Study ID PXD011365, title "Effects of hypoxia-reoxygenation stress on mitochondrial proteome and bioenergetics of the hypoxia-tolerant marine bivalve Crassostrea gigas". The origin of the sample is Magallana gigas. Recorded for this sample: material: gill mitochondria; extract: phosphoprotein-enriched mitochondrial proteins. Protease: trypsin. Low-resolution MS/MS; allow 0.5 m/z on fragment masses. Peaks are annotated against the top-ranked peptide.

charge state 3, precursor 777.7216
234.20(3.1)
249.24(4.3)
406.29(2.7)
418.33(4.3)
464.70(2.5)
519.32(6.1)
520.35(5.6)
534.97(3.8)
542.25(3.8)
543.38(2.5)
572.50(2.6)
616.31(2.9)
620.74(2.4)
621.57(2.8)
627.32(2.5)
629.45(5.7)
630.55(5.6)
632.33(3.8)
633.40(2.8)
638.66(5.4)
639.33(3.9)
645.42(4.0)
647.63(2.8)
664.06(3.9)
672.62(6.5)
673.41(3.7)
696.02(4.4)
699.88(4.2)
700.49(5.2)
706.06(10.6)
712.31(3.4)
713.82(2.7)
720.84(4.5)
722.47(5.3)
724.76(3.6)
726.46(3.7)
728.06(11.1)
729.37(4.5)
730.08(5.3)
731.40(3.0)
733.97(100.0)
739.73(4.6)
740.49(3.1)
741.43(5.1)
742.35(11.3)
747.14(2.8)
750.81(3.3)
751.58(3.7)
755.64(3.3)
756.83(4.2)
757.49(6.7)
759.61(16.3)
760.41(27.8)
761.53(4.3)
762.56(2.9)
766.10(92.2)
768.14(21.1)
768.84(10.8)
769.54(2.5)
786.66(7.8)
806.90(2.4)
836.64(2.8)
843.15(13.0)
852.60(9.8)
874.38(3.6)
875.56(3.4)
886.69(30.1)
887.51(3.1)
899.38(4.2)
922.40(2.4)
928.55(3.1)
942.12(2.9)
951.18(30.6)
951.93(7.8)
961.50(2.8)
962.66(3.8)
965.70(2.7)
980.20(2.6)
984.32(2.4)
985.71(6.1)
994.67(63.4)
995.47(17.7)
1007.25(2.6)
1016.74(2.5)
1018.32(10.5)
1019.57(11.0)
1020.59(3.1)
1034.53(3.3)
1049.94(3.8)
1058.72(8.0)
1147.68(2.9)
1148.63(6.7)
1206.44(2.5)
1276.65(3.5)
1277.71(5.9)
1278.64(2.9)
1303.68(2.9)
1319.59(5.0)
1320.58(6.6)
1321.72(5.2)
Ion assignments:
- 700.49: y6
- 757.49: y7 +G
- 928.55: y9 +GN
- 843.15: y16++
- 886.69: y17++ +S
- 951.18: y18++ +E
- 994.67: y19++ +S
- 706.06: y20+++ +Q
- 760.41: b8
- 874.38: b9 +N
- 733.97: y21-H2O+++
- 742.35: b8-H2O
- 761.53: b8 M+1
Sequences that fit:
1. GGTQSESLNLSLTDGNGRPTQAK, 0.99
Modified residues: none
Theoretical neutral mass: 2330.1462 Da
Error: -1.4 ppm
Explained intensity: 38%
Order taken from the database: G1-T3, L10-D14, G15-N16, R18-K23